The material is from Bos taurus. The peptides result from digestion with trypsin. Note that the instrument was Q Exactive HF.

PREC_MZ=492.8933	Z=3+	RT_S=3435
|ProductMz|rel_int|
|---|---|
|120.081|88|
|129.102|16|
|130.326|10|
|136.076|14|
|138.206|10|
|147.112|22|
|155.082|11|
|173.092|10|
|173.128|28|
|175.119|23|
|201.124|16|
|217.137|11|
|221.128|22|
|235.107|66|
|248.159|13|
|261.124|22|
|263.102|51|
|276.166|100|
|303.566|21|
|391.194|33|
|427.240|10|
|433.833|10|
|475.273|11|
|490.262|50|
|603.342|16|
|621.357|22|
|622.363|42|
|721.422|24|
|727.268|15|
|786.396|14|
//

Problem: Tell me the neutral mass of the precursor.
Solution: 1475.658 Da, found by subtracting 1.00728 from the m/z and multiplying the difference by 3.

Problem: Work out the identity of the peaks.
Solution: 175.119: y1; 276.166: y2; 391.194: y3; 490.262: y4; 603.342: y5; 221.128: a2; 235.107: internal DF-CO; 263.102: internal DF; 120.081: immonium F

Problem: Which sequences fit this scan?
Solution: TFEM(ox)SDFIVDTR
Probability: 99%

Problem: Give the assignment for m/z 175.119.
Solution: m/z 175.119 is assigned as y1, that is, the last residue (R), charge 1+.

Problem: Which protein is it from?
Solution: Filamin B (FLNB, E1BKX7), residues 2048 to 2059.